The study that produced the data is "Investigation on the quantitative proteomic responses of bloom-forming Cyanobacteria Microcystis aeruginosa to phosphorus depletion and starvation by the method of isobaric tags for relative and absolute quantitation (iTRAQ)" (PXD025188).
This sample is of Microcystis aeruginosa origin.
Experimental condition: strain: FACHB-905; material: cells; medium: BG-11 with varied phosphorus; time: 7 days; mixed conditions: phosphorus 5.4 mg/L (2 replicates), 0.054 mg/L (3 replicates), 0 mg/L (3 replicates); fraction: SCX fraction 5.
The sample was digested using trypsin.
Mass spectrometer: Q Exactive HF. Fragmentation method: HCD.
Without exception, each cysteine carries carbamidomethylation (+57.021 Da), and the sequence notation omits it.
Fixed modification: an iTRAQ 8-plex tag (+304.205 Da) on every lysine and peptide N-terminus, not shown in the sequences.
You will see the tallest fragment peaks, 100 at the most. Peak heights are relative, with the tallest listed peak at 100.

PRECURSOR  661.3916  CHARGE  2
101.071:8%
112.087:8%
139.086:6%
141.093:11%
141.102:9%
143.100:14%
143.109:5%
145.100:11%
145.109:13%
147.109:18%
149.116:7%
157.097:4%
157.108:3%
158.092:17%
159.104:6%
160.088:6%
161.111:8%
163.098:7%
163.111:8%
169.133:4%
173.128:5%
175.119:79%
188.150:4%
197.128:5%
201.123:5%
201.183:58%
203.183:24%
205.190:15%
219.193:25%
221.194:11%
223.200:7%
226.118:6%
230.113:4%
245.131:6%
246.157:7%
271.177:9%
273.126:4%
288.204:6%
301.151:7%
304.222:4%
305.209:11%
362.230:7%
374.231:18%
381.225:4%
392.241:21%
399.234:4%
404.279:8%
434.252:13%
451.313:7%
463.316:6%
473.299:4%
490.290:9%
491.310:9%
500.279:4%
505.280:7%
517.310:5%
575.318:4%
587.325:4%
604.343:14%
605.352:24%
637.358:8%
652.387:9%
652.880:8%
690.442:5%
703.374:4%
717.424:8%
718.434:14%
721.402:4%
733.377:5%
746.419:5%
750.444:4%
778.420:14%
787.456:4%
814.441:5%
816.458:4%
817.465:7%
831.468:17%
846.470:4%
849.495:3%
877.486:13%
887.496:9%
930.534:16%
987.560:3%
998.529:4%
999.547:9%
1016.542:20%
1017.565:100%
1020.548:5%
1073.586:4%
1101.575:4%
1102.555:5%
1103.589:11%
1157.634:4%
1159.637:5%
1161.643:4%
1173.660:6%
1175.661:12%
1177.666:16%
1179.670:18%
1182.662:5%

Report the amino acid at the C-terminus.
R (arginine).

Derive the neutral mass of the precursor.
From (m/z − 1.00728) × 2 we get 1320.769 Da.

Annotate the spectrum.
101.07	Imm-Q
112.09	Imm-R-NH3
157.11	y1-H2O
158.09	y1-NH3
175.12	y1
271.18	y2-NH3
288.20	y2
305.21	tag ion
392.24	b1
399.23	y3-NH3
463.32	a2
473.30	b2-H2O
491.31	b2
500.28	y4-NH3
517.31	y4
587.33	y5-NH3
604.34	y5
605.35	b3
652.39	p-H2O²⁺
652.88	p-NH3²⁺
690.44	a4
717.42	y6
718.43	b4
787.46	b5-H2O
814.44	y7-NH3
831.47	y7
930.53	y8
1017.57	b7-NH3

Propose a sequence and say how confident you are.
{"SVNLSTQLR": "99%"}

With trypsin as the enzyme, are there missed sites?
It has none.

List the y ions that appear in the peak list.
y1, y2, y4, y5, y6, y7 and y8.

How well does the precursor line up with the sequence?
Expected m/z 661.3907; deviation +1.4 ppm.